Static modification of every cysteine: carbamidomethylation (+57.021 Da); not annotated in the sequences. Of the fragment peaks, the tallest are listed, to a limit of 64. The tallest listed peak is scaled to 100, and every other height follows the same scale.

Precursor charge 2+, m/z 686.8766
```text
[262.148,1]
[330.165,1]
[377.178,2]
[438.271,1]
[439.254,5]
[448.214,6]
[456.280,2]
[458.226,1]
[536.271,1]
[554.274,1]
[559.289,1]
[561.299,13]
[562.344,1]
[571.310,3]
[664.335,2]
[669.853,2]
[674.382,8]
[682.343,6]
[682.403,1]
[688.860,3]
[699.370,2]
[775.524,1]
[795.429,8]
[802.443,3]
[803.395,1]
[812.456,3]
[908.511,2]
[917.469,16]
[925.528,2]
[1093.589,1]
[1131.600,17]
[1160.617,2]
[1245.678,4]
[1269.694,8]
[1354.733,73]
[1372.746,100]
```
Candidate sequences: {"QIK[hydroxyisobutyryl]DQILADSR": 0.90}
PTMs: hydroxyisobutyrylation on K3
Molecular formula: C58H101N17O21
Theoretical neutral mass: 1371.7358 Da
Precursor error: +2.1 ppm
Explained intensity: 67%
Source protein: WASH complex subunit 5 (Washc5, Q8C2E7)
Organism: Mus musculus
Peaks accounted for:
y2: 262.15
y3: 377.18
y4: 448.21
y5: 561.30
y6: 674.38
y7: 802.44
y8: 917.47
y9: 1131.60
b3: 456.28
b4: 571.31
b5: 699.37
b6: 812.46
b7: 925.53
b3-H2O: 438.27
b3-NH3: 439.25
b4-NH3: 554.27
b5-NH3: 682.34
b6-NH3: 795.43
b7-NH3: 908.51
b9-H2O: 1093.59
prec: 1372.75
K[hydroxyisobutyryl]DQ internal: 458.23

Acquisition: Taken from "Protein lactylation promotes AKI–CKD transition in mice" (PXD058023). The sample material stems from Mus musculus. Peptides were produced with trypsin as the protease. Instrument | timsTOF Pro. Peaks come from MaxQuant's processed lists, in which most multiply charged fragments are given as 1+.